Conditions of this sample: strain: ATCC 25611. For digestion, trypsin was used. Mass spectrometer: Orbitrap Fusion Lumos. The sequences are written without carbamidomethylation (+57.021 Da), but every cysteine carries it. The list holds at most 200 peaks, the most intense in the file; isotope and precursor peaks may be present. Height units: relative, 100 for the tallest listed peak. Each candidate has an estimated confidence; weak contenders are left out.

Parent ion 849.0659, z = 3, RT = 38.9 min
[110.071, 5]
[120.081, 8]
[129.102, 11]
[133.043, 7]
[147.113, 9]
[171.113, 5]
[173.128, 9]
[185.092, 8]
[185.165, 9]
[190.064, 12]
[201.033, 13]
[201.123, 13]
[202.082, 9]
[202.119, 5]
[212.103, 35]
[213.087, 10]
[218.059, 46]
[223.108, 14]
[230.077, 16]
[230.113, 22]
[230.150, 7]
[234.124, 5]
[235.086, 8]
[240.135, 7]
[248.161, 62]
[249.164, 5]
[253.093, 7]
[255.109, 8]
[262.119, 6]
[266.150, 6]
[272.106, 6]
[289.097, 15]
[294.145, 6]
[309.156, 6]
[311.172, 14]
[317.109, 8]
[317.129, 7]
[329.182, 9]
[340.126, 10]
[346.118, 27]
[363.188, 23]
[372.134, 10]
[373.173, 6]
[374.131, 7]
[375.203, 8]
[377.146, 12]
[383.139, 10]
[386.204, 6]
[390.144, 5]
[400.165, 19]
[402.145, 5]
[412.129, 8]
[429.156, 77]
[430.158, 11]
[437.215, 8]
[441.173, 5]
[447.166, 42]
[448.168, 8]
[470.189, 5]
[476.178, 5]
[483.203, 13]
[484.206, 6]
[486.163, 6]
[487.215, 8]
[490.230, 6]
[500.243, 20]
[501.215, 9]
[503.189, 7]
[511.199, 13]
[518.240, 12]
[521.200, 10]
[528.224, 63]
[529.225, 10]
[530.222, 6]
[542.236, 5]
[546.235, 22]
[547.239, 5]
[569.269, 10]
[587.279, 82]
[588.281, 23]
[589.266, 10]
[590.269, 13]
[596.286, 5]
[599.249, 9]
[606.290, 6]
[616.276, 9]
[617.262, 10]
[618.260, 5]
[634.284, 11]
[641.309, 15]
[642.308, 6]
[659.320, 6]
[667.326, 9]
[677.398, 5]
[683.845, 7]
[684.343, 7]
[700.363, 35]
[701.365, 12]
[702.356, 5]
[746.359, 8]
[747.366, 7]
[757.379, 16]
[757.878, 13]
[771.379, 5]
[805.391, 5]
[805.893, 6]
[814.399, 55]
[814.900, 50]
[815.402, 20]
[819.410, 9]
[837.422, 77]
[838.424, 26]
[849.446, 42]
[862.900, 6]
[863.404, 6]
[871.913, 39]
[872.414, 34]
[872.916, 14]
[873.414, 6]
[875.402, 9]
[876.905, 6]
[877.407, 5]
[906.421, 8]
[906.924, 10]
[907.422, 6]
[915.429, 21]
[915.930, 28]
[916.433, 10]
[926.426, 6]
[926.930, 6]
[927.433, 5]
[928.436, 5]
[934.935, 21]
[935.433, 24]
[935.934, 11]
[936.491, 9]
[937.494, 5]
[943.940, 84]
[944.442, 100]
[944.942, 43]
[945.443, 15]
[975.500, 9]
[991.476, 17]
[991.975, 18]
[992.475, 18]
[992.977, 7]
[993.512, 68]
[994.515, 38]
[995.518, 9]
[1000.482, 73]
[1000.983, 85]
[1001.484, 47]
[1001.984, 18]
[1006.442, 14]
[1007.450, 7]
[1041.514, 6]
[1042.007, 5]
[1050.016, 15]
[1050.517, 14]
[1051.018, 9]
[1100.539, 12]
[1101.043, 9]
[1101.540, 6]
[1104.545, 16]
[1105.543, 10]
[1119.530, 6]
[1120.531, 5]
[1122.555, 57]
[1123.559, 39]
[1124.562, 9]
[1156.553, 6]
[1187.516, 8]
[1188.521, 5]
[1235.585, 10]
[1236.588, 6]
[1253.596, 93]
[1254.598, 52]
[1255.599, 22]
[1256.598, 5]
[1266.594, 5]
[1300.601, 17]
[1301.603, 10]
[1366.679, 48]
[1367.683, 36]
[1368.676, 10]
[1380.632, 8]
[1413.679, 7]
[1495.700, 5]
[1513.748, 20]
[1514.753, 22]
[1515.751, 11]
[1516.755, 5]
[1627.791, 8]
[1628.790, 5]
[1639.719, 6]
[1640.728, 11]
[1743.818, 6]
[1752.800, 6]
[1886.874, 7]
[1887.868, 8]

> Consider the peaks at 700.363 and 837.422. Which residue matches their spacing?
They sit 137.059 apart, and that matches histidine (H) (residue mass 137.059).

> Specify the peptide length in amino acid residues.
23 residues.

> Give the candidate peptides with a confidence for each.
GCQTVIGSDNFLMEGVHISHDTK (0.99)

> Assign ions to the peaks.
944.442 y(17)(2+)+i, 1253.596 y(11), 1000.983 y(18)(2+)+i, 943.940 y(17)(2+), 587.279 y(5), 837.422 y(7), 429.156 b(4)-18, 1000.482 y(18)(2+), 993.512 y(9), 528.224 b(5)-18, 248.161 y(2), 1122.555 y(10), 814.399 y(14)(2+), 1254.598 y(11)+i, 814.900 y(14)(2+)+i, 1366.679 y(12), 1001.484 y(18)(2+)+2i, 218.059 b(2), 944.942 y(17)(2+)+2i, 447.166 b(4), 1123.559 y(10)+i, 871.913 y(15)(2+), 994.515 y(9)+i, 1367.683 y(12)+i, 212.103 internal QT-18, 700.363 y(6), 872.414 y(15)(2+)+i, 915.930 y(16)(2+)+i, 346.118 b(3), 838.424 y(7)+i, 935.433 y(17)-18(2+)+i, 588.281 y(5)+i, 363.188 y(3), 1255.599 y(11)+2i, 230.113 internal QT, 1514.753 y(13)+i, 546.235 b(5), 934.935 y(17)-18(2+), 915.429 y(16)(2+), 1513.748 y(13), 500.243 y(4), 815.402 y(14)(2+)+2i, 991.975 y(18)-18(2+)+i, 992.475 y(18)-18(2+)+2i, 1001.984 y(18)(2+)+3i, 991.476 y(18)-18(2+), 1104.545 y(10)-18, 230.077 internal DN, 757.379 y(13)(2+), 641.309 b(6)-18, 289.097 internal CQ, 945.443 y(17)(2+)+3i, 1050.016 y(19)(2+), 1050.517 y(19)(2+)+i, 872.916 y(15)(2+)+2i, 311.172 internal QTV-18, 757.878 y(13)(2+)+i, 201.123 internal TV, 1100.539 y(20)(2+), 377.146 internal DNF, 190.064 a(2), 701.365 y(6)+i, 518.240 a(5), 1515.751 y(13)+2i, 430.158 b(4)-18+i, 129.102 y(1)-18, 935.934 y(17)-18(2+)+2i, 916.433 y(16)(2+)+2i, 1105.543 y(10)-18+i, 1235.585 y(11)-18, 529.225 b(5)-18+i, 569.269 y(5)-18, 372.134 internal CQT-18, 340.126 internal SHD, 906.924 y(16)-17(2+), 1368.676 y(12)+2i, 202.082 internal DN-28, 1101.043 y(20)(2+)+i, 1124.562 y(10)+2i, 819.410 y(7)-18, 995.518 y(9)+2i, 1051.018 y(19)(2+)+2i, 975.500 y(9)-18, 173.128 internal TV-28, 936.491 y(8), 147.113 y(1), 329.182 internal QTV, 448.168 b(4)+i, 317.109 internal SDN, 1627.791 y(14), 375.203 internal NFL, 120.081 F immonium, 906.421 y(16)-18(2+), 1887.868 y(17)+i, 253.093 internal HD, 992.977 y(18)-18(2+)+3i, 1886.874 y(17), 133.043 C(cam) immonium, 374.131 internal GSDN, 683.845 y(12)(2+), 230.150 y(2)-18, 684.343 y(12)(2+)+i, 373.173 internal IGSD, 1101.540 y(20)(2+)+2i, 490.230 internal DNFL, 659.320 b(6), 294.145 y(5)(2+), 1236.588 y(11)-18+i, 262.119 internal NF, 907.422 y(16)-17(2+)+i, 863.404 y(15)-18(2+)+i, 642.308 b(6)-18+i, 805.893 y(14)-17(2+), 862.900 y(15)-18(2+), 873.414 y(15)(2+)+3i, 1628.790 y(14)+i, 234.124 internal NF-28, 547.239 b(5)+i, 937.494 y(8)+i, 249.164 y(2)+i, 441.173 internal SHDT, 110.071 H immonium, 805.391 y(14)-18(2+), 1516.755 y(13)+3i, 202.119 internal QT-28, 171.113 internal IG, 390.144 internal CQT, 1256.598 y(11)+3i

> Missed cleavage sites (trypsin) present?
Zero missed sites.

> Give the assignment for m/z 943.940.
The ion y(17)(2+) gives the peak at m/z 943.940; it corresponds to the last 17 residues (GSDNFLMEGVHISHDTK), charge 2+.

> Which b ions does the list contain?
b2, b3, b4, b5 and b6.

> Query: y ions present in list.
y1, y2, y3, y4, y5, y6, y7, y8, y9, y10, y11, y12, y13, y14, y15, y16, y17, y18, y19 and y20.